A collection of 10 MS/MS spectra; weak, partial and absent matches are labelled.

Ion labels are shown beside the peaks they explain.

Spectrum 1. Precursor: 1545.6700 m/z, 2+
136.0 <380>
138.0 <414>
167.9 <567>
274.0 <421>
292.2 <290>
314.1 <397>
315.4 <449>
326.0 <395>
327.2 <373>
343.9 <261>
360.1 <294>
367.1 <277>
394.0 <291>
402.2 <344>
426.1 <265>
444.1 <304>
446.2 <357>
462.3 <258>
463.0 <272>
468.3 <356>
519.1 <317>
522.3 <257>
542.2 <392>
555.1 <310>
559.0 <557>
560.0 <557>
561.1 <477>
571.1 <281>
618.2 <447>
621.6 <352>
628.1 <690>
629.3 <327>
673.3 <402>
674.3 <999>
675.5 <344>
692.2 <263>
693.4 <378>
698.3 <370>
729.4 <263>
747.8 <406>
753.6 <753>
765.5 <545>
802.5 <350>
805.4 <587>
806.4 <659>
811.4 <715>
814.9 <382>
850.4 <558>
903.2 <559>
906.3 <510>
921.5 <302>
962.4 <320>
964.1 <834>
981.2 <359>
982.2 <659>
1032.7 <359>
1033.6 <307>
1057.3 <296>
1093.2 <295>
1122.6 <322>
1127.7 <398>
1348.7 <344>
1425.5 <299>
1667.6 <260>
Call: no peptide assigned
Precursor neutral mass: 3089.325 Da

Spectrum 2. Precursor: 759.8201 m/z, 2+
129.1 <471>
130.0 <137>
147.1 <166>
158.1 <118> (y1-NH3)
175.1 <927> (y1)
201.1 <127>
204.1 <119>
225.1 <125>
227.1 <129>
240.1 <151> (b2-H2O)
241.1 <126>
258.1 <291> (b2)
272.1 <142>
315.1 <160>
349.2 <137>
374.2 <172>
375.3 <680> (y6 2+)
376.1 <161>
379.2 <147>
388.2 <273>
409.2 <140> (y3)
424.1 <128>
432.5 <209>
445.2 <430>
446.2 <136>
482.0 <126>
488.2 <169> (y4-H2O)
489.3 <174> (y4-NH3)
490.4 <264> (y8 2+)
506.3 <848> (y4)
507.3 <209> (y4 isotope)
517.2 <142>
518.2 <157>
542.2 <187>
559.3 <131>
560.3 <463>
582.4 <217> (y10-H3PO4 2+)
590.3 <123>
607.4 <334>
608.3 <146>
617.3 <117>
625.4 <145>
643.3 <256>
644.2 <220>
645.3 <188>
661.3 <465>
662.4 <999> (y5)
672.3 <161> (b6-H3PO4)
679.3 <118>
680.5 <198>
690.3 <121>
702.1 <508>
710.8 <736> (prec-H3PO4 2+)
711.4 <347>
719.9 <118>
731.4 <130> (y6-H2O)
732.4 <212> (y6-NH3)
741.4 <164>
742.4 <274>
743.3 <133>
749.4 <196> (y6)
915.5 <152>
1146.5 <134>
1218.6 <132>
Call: KES[Phospho]DDDSRPPHR
How sure: 0.99
Mods: phosphorylation on S3; Calculated monoisotopic mass: 1517.6260 Da; Precursor mass error: -0.2 ppm; Precursor neutral mass: 1517.626 Da; Order not shown by the fragments: K1-E2, S3-D4, P10-H11

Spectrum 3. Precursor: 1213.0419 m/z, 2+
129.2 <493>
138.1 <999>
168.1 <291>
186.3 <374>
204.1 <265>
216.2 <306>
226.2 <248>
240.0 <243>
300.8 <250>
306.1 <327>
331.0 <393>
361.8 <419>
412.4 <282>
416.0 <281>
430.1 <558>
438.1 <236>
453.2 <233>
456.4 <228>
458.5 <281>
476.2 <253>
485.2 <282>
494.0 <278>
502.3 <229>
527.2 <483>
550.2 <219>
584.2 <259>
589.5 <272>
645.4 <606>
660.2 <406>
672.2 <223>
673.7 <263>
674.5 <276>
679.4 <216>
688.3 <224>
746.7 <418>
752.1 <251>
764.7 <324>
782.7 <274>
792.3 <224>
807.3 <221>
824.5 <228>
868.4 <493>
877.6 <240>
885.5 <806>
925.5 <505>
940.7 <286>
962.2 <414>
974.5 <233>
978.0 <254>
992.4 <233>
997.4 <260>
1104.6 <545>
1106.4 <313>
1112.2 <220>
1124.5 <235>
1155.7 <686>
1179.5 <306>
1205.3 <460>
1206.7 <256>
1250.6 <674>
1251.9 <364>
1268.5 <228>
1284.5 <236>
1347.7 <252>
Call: unidentified
Precursor neutral mass: 2424.069 Da

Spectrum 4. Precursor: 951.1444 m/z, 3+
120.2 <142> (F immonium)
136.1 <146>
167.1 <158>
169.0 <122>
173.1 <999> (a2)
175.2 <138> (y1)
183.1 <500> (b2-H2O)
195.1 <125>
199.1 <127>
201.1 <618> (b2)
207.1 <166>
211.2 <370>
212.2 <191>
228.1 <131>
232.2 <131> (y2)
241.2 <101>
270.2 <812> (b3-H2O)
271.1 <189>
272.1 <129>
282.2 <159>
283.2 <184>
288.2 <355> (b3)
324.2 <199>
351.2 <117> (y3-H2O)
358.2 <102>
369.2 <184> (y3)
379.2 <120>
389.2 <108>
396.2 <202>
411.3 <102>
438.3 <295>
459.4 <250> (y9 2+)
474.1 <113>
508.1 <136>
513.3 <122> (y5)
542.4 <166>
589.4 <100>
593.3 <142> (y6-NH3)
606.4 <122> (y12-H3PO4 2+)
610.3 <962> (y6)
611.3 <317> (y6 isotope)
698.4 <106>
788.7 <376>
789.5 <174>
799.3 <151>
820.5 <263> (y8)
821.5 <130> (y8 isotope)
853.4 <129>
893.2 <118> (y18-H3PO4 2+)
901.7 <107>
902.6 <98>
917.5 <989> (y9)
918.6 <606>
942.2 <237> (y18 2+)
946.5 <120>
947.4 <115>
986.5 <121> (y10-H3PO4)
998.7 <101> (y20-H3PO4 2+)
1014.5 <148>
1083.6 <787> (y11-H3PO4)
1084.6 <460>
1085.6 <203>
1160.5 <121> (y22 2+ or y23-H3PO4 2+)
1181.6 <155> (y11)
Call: SLSFPILNPALSQSSQPS[Phospho]PPLPGSHGR
How sure: 0.99
Mods: phosphorylation on S18; Calculated monoisotopic mass: 2850.4066 Da; Precursor mass error: +1.7 ppm; Precursor neutral mass: 2850.411 Da; Order not shown by the fragments: S1-L2, F4-P9, A10-Q16, P17-S18, P20-L21, G23-S24

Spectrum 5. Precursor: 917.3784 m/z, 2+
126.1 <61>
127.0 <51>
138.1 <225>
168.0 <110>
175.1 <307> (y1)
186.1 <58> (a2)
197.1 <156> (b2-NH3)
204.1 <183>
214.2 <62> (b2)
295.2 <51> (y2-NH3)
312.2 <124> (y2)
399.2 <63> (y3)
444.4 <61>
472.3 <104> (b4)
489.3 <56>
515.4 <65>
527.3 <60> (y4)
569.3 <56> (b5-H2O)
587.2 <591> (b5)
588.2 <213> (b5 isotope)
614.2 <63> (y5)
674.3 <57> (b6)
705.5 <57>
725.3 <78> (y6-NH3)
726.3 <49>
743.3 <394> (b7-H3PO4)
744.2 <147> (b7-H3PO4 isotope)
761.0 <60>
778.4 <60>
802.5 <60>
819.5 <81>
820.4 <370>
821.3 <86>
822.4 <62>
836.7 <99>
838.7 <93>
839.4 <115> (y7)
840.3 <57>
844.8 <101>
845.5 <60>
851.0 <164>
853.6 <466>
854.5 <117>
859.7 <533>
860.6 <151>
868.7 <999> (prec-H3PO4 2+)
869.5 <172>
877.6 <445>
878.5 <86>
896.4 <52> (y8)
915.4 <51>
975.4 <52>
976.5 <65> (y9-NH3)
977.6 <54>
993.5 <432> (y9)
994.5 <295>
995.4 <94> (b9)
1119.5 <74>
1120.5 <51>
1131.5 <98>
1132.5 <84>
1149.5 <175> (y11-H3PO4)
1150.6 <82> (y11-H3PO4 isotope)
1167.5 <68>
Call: GREEDSS[Phospho]PGPQSQSHR
How sure: 0.98
Mods: phosphorylation on S7; Calculated monoisotopic mass: 1832.7439 Da; Precursor mass error: -0.9 ppm; Precursor neutral mass: 1832.742 Da; Order not shown by the fragments: G1-R2, P10-Q11

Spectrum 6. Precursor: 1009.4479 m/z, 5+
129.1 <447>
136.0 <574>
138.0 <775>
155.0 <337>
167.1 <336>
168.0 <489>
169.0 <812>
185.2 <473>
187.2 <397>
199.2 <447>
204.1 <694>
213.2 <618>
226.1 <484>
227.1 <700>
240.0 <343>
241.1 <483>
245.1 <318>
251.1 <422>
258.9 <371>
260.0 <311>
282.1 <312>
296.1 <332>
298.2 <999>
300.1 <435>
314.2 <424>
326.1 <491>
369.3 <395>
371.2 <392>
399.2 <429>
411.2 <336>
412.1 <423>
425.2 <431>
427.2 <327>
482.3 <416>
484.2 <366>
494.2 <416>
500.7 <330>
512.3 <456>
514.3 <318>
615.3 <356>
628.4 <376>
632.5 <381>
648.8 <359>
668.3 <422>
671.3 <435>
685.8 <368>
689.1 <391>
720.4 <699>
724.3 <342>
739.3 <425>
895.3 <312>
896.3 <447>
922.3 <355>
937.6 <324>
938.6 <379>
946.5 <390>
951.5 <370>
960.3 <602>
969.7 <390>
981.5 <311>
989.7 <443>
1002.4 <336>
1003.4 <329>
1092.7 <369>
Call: unidentified
Precursor neutral mass: 5042.203 Da

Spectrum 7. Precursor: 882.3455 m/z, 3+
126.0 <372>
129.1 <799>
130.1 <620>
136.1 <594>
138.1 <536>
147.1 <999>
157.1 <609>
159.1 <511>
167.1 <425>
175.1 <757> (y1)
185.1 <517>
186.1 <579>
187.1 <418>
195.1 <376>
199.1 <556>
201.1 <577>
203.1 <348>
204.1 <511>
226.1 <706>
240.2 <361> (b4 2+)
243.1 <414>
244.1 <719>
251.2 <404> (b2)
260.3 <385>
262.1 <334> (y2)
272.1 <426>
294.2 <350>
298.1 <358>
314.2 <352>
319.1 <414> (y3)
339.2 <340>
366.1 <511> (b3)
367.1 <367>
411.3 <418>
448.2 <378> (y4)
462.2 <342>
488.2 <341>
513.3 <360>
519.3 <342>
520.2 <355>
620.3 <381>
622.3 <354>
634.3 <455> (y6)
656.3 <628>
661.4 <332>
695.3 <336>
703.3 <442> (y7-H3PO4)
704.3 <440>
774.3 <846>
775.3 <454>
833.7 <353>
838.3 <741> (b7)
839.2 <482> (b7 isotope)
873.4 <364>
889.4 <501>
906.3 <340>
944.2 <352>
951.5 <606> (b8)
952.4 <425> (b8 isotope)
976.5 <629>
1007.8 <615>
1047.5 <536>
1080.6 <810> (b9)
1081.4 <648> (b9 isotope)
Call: IHDLEDDLEMSSDASDAS[Phospho]GEEGSR
How sure: 0.98
Mods: phosphorylation on S18; Calculated monoisotopic mass: 2644.0120 Da; Precursor mass error: +1.0 ppm; Precursor neutral mass: 2644.015 Da; Order not shown by the fragments: I1-H2, E5-D7, M10-S18, G19-E20

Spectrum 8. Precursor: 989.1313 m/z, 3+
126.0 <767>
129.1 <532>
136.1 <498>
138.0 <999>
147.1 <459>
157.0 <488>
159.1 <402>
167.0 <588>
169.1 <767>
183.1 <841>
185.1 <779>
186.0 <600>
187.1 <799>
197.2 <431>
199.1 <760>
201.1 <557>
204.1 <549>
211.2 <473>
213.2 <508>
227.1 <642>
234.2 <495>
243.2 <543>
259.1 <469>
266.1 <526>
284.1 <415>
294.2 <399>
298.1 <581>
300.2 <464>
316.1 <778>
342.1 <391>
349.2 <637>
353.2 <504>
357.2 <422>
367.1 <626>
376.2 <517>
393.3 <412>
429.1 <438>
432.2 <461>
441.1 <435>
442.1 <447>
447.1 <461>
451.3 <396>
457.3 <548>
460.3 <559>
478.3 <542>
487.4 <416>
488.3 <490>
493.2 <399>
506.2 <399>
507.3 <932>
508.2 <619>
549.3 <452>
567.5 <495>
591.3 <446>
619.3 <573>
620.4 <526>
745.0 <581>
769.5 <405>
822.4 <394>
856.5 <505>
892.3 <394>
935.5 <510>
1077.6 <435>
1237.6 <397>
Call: unidentified
Precursor neutral mass: 2964.372 Da

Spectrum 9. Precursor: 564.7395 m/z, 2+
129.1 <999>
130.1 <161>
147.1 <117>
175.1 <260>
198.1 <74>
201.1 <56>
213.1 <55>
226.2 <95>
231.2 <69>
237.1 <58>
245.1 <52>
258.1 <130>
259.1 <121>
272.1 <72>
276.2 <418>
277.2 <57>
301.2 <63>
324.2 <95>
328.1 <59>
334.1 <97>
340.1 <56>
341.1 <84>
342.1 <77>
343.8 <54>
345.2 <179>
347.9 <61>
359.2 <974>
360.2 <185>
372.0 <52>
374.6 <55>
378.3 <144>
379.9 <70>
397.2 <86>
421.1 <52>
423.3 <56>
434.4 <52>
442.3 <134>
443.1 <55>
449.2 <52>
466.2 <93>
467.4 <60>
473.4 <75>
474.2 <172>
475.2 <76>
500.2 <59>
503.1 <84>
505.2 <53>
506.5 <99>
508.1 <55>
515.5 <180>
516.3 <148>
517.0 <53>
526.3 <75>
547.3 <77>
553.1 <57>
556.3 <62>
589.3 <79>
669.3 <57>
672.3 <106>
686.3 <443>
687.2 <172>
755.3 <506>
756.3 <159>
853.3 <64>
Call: unknown
Precursor neutral mass: 1127.464 Da

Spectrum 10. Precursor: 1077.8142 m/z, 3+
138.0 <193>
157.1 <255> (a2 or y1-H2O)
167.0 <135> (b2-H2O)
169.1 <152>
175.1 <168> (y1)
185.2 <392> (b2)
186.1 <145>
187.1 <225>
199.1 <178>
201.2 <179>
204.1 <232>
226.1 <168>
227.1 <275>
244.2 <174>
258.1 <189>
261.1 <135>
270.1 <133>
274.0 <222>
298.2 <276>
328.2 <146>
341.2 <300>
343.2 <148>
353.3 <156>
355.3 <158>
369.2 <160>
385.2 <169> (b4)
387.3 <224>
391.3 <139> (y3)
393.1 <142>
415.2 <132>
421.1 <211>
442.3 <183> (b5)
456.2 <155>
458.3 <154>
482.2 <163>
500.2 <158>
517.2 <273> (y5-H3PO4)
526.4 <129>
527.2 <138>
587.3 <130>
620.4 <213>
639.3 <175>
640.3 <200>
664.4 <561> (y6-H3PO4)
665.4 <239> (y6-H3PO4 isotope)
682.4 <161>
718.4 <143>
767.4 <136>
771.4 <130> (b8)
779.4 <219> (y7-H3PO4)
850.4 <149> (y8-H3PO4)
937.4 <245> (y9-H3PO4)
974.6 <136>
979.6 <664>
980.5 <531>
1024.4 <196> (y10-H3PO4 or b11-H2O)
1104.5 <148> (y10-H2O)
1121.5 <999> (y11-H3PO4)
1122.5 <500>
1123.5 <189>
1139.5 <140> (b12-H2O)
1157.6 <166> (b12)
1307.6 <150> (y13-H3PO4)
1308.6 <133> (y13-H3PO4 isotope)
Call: AIAEGISELSADLLQGEEGEPSSADFGS[Phospho]SER
How sure: 0.85
Next best: AIAEGISELSADLLQGEEGEPSSADFGSS[Phospho]ER, probability 0.10
Localization is not certain.
Mods: phosphorylation on S28; Calculated monoisotopic mass: 3230.4140 Da; Precursor mass error: +2.1 ppm; Precursor neutral mass: 3230.421 Da; Order not shown by the fragments: A1-I2, A3-E4, I6-E8, L9-D12, L13-S28, S29-E30

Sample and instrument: The biological source of the sample is Mus musculus. Spectra were acquired on Orbitrap Fusion Lumos. Fragment tolerance: 0.5 m/z.